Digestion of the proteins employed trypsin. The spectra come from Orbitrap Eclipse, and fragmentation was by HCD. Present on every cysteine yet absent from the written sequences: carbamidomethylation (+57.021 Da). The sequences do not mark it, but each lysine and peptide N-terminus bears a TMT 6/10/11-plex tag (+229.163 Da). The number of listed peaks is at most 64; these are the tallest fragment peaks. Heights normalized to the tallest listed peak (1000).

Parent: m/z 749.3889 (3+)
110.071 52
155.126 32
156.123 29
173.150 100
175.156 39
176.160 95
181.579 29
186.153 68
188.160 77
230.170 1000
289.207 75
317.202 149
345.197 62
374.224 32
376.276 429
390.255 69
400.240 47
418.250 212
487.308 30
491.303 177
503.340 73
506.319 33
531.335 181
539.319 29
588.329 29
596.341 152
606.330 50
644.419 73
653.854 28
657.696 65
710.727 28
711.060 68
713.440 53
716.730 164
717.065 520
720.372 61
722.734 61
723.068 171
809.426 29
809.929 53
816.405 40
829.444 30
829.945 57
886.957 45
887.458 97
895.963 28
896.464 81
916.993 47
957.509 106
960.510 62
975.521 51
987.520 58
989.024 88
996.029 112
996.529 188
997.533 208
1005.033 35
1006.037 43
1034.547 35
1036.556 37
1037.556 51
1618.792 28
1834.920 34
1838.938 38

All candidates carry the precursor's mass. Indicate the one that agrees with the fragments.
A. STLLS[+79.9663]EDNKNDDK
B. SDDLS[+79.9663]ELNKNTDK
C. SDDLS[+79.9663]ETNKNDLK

Select A (STLLS[+79.9663]EDNKNDDK). Matched b and y ions: 11 for A, 3 for B and 2 for C.

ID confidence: 0.99
Assigned peaks: 230.17 = cleaved tag | 289.21 = a1 | 317.20 = b1 | 376.28 = y1 | 390.26 = a2 | 400.24 = b2-H2O | 418.25 = b2 | 491.30 = y2 | 503.34 = a3 | 531.34 = b3 | 539.32 = y5^2+ | 596.34 = y6^2+ | 606.33 = y3 | 644.42 = b4 | 653.85 = y7^2+ | 713.44 = b5-H3PO4 | 716.73 = precursor-H3PO4^3+ | 720.37 = y4 | 809.43 = y10-H3PO4^2+ | 809.93 = y10-H3PO4^2+ isotope | 829.44 = b11-H3PO4^2+ | 829.95 = b11-H3PO4^2+ isotope | 886.96 = b12-H3PO4^2+ | 957.51 = b7-H3PO4